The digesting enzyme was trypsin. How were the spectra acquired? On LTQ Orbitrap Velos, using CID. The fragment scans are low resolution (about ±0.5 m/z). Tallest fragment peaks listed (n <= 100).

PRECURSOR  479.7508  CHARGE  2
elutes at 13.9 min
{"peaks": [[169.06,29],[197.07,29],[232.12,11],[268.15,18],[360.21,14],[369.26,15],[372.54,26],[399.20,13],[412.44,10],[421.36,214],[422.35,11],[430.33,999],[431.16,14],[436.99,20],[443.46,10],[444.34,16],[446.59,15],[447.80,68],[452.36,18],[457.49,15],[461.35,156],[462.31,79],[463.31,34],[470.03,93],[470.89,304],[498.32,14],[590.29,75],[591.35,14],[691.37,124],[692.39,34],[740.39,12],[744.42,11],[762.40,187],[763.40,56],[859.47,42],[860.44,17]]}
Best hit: VPATETQGR
Confidence: 0.99
Mods: none
Formula: C39H67N13O15
Calculated mass: 957.4880 Da
Explained intensity: 83%
Cleavages seen: 7 of 8
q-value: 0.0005
Measured neutral mass: 957.487 Da
Order not fixed by the main ion series: G8-R9
Interpreted peaks:
* 169.06 = a_2
* 197.07 = b_2
* 232.12 = y_2
* 360.21 = y_3
* 369.26 = b_4
* 421.36 = y_8-18(2+)
* 430.33 = y_8(2+)
* 461.35 = y_4
* 470.89 = p-18(2+)
* 498.32 = b_5
* 590.29 = y_5
* 591.35 = y_5 iso1
* 691.37 = y_6
* 692.39 = y_6 iso1
* 762.40 = y_7
* 763.40 = y_7 iso1
* 859.47 = y_8
* 860.44 = y_8 iso1